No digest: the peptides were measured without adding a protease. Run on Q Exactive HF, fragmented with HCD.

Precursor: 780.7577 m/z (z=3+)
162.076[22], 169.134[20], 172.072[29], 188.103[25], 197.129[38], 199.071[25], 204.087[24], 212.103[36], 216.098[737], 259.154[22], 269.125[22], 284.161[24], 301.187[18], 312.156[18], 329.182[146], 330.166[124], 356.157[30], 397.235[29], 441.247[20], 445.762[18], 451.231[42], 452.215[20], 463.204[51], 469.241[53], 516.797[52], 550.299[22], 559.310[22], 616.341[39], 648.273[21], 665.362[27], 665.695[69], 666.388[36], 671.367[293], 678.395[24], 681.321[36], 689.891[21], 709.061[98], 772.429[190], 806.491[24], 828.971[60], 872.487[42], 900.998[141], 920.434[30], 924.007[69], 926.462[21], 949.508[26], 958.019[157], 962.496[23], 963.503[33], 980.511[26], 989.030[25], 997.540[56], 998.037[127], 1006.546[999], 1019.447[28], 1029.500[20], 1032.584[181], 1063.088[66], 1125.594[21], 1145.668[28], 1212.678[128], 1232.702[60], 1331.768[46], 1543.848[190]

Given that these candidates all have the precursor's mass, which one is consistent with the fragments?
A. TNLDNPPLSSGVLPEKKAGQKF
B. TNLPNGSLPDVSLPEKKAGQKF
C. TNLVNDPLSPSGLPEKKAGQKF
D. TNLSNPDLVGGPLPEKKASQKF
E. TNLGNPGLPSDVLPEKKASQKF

B (TNLPNGSLPDVSLPEKKAGQKF). For the b and y ions, the match counts are 10 for A, 19 for B, 10 for C, 4 for D and 5 for E.

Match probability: 0.99
Marked peaks: 550.299 -> y5 | 678.395 -> y6 | 806.491 -> y7 | 1032.584 -> y9 | 516.797 -> y9^2 | 1145.668 -> y10 | 1232.702 -> y11 | 1331.768 -> y12 | 666.388 -> y12^2 | 1543.848 -> y14 | 772.429 -> y14^2 | 828.971 -> y15^2 | 872.487 -> y16^2 | 900.998 -> y17^2 | 958.019 -> y18^2 | 1006.546 -> y19^2 | 671.367 -> y19^3 | 1063.088 -> y20^2 | 709.061 -> y20^3 | 216.098 -> b2 | 329.182 -> b3 | 949.508 -> y18-NH3^2 | 997.540 -> y19-H2O^2 | 998.037 -> y19-NH3^2 | 199.071 -> b2-NH3 | 312.156 -> b3-NH3 | 188.103 -> a2 | 301.187 -> a3 | 172.072 -> int(NG) | 212.103 -> int(PN) | 269.125 -> int(PNG) | 356.157 -> int(PNGS) | 469.241 -> int(PNGSL)